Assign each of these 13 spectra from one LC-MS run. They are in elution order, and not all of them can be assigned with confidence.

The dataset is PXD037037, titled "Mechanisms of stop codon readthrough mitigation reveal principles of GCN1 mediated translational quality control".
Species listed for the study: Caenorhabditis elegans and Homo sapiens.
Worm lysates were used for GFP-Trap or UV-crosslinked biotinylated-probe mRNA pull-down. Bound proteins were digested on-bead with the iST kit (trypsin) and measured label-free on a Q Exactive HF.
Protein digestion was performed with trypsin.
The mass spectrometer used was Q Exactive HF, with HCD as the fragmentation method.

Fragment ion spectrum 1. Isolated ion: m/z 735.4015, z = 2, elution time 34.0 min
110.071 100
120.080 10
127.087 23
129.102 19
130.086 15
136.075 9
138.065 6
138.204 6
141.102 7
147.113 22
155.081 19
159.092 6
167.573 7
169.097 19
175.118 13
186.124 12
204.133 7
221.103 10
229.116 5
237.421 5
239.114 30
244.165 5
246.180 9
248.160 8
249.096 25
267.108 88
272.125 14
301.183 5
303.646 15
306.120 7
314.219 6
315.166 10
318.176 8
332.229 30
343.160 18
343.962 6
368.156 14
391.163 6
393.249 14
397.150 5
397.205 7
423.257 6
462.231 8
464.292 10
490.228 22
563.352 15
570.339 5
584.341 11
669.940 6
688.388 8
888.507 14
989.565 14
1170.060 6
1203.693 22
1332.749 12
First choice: HETLTSLNLEK(cam)K
Probability: 0.75
Fragment matches: imm. H = 110.071 | b2 = 267.108 | y2 = 332.229 | a2 = 239.114 | b2-H2O = 249.096 | y1 = 147.113 | y10 = 1203.693 | y1-H2O = 129.102 | y1-NH3 = 130.086 | b3 = 368.156 | y8 = 989.565 | y7 = 888.507 | int(EK(cam)) = 315.166 | y2-H2O = 314.219

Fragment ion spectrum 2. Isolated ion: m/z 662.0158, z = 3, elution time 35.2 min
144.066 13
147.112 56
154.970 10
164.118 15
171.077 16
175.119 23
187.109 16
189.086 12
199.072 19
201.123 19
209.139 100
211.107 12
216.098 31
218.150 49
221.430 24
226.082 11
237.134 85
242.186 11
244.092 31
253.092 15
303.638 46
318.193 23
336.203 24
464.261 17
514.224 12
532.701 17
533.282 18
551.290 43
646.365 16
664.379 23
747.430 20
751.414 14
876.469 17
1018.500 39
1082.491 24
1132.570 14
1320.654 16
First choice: HVVQSISTQQEK(cm)ETIAK
Probability: 0.70
Fragment matches: a2 = 209.139 | b2 = 237.134 | y1 = 147.112 | y2 = 218.150 | b5 = 551.290 | int(QS) = 216.098 | b3 = 336.203 | b3-H2O = 318.193 | b6 = 664.379 | y6 = 747.430 | y2-NH3 = 201.123 | b5-H2O = 533.282 | y7 = 876.469 | b4 = 464.261 | b6-H2O = 646.365 | int(ST-H2O) = 171.077 | y11 = 1320.654 | b7 = 751.414 | y9 = 1132.570 | int(ST) = 189.086

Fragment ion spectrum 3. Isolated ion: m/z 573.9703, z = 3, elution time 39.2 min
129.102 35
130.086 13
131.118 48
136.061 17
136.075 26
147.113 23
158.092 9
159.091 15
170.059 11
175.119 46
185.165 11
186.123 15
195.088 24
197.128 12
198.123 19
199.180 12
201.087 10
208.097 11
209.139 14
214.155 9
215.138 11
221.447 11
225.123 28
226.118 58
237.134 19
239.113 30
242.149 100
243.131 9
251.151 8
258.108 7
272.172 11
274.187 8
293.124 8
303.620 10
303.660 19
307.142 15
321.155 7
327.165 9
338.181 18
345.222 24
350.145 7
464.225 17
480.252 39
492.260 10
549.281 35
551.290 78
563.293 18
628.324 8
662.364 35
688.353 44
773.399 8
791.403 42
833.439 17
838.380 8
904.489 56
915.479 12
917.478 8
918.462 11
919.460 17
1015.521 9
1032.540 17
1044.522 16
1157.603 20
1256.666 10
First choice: PQTHVIENLHAAAYR
Probability: 0.99
Fragment matches: y5 = 551.290 | b2 = 226.118 | y1 = 175.119 | y6 = 688.353 | y4 = 480.252 | imm. Y = 136.075 | y10 = 1157.603 | a2 = 198.123 | y2 = 338.181 | b5 = 563.293 | b4 = 464.225 | b8 = 919.460 | b9 = 1032.540 | y9 = 1044.522 | y8 = 915.479 | y11 = 1256.666 | y1-NH3 = 158.092 | b3 = 327.165 | b9-NH3 = 1015.521 | b14++ = 773.399 | y2-NH3 = 321.155

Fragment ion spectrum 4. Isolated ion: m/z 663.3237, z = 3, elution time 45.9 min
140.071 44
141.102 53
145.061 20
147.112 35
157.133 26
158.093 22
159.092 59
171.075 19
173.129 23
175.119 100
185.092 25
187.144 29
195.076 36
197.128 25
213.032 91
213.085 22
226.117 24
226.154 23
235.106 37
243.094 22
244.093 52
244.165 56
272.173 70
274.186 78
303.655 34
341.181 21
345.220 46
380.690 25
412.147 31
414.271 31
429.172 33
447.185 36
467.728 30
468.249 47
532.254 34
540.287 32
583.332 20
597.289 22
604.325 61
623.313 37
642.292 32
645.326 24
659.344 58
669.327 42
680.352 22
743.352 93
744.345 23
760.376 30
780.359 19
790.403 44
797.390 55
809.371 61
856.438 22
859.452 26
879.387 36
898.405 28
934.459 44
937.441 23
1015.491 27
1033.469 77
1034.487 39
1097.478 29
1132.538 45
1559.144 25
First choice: RIM(ox)DPNIVGSEHYDVAR
Probability: 0.99
Fragment matches: y1 = 175.119 | b6 = 743.352 | y9 = 1033.469 | y3 = 345.220 | y10 = 1132.538 | y5 = 623.313 | b4 = 532.254 | y6 = 760.376 | y6++ = 380.690 | b7 = 856.438 | y1-NH3 = 158.093

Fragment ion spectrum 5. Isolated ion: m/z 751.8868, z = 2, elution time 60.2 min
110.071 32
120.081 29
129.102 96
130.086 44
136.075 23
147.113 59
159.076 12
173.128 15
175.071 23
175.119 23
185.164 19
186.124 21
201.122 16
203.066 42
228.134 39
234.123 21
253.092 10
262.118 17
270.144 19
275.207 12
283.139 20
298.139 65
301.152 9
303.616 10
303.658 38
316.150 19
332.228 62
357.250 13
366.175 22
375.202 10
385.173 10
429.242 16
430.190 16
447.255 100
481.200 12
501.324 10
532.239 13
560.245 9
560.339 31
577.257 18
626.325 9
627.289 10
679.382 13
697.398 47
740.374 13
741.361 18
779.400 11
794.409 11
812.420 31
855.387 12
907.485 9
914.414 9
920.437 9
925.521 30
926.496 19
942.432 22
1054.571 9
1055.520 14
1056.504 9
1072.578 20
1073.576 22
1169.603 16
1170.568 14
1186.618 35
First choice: DSINFLDHIN(deam)GKK with an M+1 precursor
Probability: 0.90
Fragment matches: y4 = 447.255 | y1-H2O = 129.102 | b3-H2O = 298.139 | y3 = 332.228 | y1 = 147.113 | y6 = 697.398 | y1-NH3 = 130.086 | b2 = 203.066 | int(IN) = 228.134 | y10 = 1186.618 | imm. H = 110.071 | y7 = 812.420 | y5 = 560.339 | imm. F = 120.081 | a2 = 175.071 | int(LDH) = 366.175 | b8 = 942.432 | y9 isotope = 1073.576 | int(GK) = 186.124 | int(NF-CO) = 234.123 | y9 = 1072.578 | b3 = 316.150 | b5 = 577.257 | int(NF) = 262.118 | b4 = 430.190 | y4-H2O = 429.242 | int(SI) = 201.122 | y10-NH3 = 1169.603 | int(SI-CO) = 173.128 | b9 = 1055.520 | y2 = 275.207 | int(DHIN(deam)) = 481.200 | y7-H2O = 794.409 | int(INF) = 375.202 | int(DH) = 253.092 | int(N(deam)GK) = 301.152 | y9-H2O = 1054.571

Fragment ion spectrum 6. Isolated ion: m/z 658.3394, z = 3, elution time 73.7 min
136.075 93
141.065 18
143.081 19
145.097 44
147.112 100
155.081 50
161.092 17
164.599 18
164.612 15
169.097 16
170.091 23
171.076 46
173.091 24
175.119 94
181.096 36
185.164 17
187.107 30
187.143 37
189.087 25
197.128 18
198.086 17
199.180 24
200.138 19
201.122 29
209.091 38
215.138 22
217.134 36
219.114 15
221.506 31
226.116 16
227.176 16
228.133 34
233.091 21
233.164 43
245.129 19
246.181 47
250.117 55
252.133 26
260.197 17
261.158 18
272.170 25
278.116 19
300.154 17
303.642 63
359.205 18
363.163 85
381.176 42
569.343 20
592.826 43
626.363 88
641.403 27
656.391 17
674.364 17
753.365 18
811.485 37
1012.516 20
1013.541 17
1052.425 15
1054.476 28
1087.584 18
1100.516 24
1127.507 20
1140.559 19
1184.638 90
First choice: EPATINYPFEK(cam)GPLSPR
Probability: 0.75
Fragment matches: y1 = 175.119 | imm. Y = 136.075 | y10 = 1184.638 | y6 = 626.363 | y10++ = 592.826 | b4-H2O = 381.176 | b2-H2O = 209.091 | y7 = 811.485 | y4-NH3++ = 228.133 | y2 = 272.170 | y5 = 569.343 | y9 = 1087.584 | y3 = 359.205 | y11++ = 674.364

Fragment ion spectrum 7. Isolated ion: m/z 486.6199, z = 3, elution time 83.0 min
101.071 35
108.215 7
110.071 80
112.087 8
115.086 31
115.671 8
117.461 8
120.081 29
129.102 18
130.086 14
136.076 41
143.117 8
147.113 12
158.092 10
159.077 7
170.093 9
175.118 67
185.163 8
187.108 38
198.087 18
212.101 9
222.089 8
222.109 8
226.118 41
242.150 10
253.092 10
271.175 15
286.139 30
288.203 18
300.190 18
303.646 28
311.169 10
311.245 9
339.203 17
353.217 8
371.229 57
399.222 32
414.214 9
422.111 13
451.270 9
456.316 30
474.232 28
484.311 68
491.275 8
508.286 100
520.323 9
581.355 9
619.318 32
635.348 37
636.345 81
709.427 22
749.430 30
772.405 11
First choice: IK(cm)AIPQLQGYLR
Probability: 0.75
Fragment matches: y4 = 508.286 | y5 = 636.345 | b4 = 484.311 | y1 = 175.118 | b3 = 371.229 | int(PQ) = 226.118 | imm. Y = 136.076 | imm. Q = 101.071 | y5-NH3 = 619.318 | a4 = 456.316 | y6 = 749.430 | b6 = 709.427 | b2 = 300.190 | y2 = 288.203 | int(IPQ) = 339.203 | y2-NH3 = 271.175 | y1-NH3 = 158.092 | int(QL) = 242.150 | y3 = 451.270 | imm. R-NH3 = 112.087 | b3-H2O = 353.217

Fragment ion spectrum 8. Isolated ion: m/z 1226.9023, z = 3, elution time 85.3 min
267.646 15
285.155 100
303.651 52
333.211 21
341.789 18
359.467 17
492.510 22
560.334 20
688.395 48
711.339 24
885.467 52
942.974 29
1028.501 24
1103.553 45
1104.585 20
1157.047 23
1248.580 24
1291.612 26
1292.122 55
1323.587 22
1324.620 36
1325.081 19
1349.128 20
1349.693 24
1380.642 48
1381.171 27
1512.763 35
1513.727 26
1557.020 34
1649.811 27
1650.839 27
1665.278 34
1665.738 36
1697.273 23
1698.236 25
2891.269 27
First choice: NAVSGSEC(cam)LLSM(ox)VEEGN(deam)PHHYFVATQDQNLSVK with an M+1 precursor
Probability: 0.85
Alternative assignments: NAVSGSEC(cam)LLSM(ox)VEEGNPHHYFVATQDQNLSVK with an M+2 precursor, probability 0.05
The extra dalton could be deamidation or an isotope peak.
Fragment matches (first sequence): b3 = 285.155 | y6 = 688.395 | y24++ = 1380.642 | y10 = 1103.553 | y13 = 1512.763 | y14 = 1649.811 | y12 = 1349.693 | y18++ = 1028.501 | y30++ = 1697.273 | b24++ = 1323.587 | y3 = 333.211 | y5 = 560.334

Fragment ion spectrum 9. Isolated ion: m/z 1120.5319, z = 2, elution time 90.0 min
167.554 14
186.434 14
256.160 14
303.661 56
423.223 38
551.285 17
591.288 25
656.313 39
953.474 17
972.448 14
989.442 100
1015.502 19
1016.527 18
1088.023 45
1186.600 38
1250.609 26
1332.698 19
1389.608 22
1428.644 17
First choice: FADTRPWDPLNDM(ox)IQFEK with an M+1 precursor
Probability: 0.90
Fragment matches: b8 = 989.442 | prec-CH4SO++ = 1088.023 | y3 = 423.223 | y10 = 1250.609 | b5 = 591.288 | y4 = 551.285 | y15++ = 953.474 | b12 = 1428.644

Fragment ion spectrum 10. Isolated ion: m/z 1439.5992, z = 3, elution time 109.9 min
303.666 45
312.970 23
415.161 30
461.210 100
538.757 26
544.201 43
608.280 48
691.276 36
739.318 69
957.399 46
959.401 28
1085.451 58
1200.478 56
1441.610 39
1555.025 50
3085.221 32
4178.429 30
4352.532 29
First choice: EGVM(ox)EFLLANHPLDC(cam)PIC(cam)DQGGEC(cam)DLQDQSMMFGNDR with an M+2 precursor
Probability: 0.40
Alternative assignments: EGVM(ox)EFLLAN(deam)HPLDC(cam)PIC(cam)DQGGEC(cam)DLQDQSMMFGNDR with an M+1 precursor, probability 0.15
The extra dalton could be deamidation or an isotope peak.
Fragment matches (first sequence): y4 = 461.210 | y6 = 739.318 | y9 = 1085.451 | y10 = 1200.478 | y5 = 608.280 | y8 = 957.399 | b5-H2O = 544.201 | y12 = 1441.610 | b6-H2O = 691.276 | b4-H2O = 415.161

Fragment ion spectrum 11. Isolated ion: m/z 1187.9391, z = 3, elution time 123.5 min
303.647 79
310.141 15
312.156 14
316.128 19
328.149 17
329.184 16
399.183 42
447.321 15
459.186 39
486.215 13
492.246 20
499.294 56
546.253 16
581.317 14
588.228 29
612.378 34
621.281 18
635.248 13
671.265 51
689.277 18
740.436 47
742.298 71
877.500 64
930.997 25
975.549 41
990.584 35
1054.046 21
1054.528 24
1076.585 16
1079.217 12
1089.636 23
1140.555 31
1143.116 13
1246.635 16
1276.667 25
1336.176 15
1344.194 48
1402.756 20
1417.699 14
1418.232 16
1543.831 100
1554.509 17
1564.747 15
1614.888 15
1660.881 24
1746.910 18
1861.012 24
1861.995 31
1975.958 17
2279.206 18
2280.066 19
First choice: QLSPTEAFPVLVGDMDN(deam)SGSLNAQVIHQLGPGLR
Probability: 0.35
Alternative assignments: QLSPTEAFPVLVGDMDNSGSLN(deam)AQVIHQLGPGLR, probability 0.30; QLSPTEAFPVLVGDMDNSGSLNAQ(deam)VIHQLGPGLR, probability 0.15
Positional isomers that this scan does not fully resolve.
Fragment matches (first sequence): y8 = 877.500 | y5 = 499.294 | y7 = 740.436 | y9 = 990.584 | y6 = 612.378 | y18 = 1861.995 | y22++ = 1140.555 | y20++ = 1054.528 | y10 = 1089.636 | y22 = 2280.066 | int(PTE) = 328.149 | y24++ = 1246.635 | b3 = 329.184 | int(PTEAF) = 546.253 | y27++ = 1418.232 | int(PTE-H2O) = 310.141 | y26-NH3++ = 1336.176 | b3-NH3 = 312.156

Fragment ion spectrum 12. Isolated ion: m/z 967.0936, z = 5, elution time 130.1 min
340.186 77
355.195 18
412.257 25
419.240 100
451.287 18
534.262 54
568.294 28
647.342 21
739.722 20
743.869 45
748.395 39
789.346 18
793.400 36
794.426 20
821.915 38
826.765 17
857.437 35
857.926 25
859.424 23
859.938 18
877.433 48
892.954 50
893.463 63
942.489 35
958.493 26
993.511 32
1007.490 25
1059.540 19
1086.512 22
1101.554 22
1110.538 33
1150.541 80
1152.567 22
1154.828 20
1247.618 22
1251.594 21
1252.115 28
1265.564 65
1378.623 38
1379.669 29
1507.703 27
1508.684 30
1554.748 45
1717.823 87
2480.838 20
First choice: unidentified

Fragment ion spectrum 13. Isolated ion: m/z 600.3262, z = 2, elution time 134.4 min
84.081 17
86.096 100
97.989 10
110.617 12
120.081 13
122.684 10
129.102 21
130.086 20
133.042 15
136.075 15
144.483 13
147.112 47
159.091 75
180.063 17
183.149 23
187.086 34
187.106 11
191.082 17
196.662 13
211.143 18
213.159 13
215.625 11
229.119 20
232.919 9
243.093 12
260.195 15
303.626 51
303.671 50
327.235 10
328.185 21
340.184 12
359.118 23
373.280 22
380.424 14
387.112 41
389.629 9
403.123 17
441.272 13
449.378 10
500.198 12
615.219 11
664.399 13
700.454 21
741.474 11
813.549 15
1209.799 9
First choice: C(pyrocam)GWLDLVLLK
Probability: 0.70
Fragment matches: imm. L/I = 86.096 | imm. W = 159.091 | y1 = 147.112 | b3 = 387.112 | a3 = 359.118 | y3 = 373.280 | y1-H2O = 129.102 | y6 = 700.454 | int(DLV) = 328.185 | int(LD) = 229.119 | y1-NH3 = 130.086 | imm. K-NH3 = 84.081 | y7 = 813.549 | y2 = 260.195 | int(LDLV) = 441.272 | int(LV) = 213.159 | b4 = 500.198 | b5 = 615.219